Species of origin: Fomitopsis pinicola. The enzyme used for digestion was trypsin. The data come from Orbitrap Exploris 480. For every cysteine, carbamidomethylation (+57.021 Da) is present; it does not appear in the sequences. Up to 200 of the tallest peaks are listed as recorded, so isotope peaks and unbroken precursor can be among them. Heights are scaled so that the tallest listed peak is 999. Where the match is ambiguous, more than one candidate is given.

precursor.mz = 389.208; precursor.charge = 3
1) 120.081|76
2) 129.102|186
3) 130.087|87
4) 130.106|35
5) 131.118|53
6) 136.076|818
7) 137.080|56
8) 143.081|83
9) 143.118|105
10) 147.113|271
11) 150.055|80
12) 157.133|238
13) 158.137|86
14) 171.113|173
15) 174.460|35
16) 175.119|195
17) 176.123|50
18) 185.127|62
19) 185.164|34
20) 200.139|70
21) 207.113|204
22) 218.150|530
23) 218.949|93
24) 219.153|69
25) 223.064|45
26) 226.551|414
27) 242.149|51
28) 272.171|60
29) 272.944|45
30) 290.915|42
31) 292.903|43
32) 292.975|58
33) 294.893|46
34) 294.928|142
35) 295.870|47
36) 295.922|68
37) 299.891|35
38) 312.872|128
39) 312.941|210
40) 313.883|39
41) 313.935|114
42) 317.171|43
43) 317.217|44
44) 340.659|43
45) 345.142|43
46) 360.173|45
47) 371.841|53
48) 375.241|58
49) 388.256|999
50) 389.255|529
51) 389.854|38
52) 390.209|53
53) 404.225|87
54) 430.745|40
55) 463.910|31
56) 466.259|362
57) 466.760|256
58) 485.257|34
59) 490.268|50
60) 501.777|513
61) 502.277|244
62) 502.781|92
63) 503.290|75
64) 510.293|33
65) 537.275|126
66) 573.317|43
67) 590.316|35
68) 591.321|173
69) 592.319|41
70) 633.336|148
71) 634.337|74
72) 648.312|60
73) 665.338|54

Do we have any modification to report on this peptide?
Nope.

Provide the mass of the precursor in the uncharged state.
Subtract 1.00728 from the m/z and multiply the result by 3: 1164.602 Da.

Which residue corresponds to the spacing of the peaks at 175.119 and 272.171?
The gap is 97.052, which matches proline (P), residue mass 97.053.

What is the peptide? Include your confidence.
YAAARPTYPR
Probability correct: 99%
Next best: none

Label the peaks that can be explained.
Y immonium = 136.076, Y immonium 13C = 137.080, y1 = 175.119, y1 13C = 176.123, a2 = 207.113, y2 = 272.171, y5 2+ = 317.171, y7 2+ = 430.745, y8 2+ = 466.259, y8 2+ 13C = 466.760, y9 2+ = 501.777, y9 2+ 13C = 502.277, y9 2+ 13C2 = 502.781, y5 = 633.336, y5 13C = 634.337

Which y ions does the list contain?
y1, y2, y5, y7, y8 and y9.

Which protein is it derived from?
Methyltransferase type 11 domain-containing protein (FOMPIDRAFT_1118218, S8FMF8, Fomitopsis schrenkii), residues 14 to 23.

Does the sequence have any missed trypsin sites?
None were missed.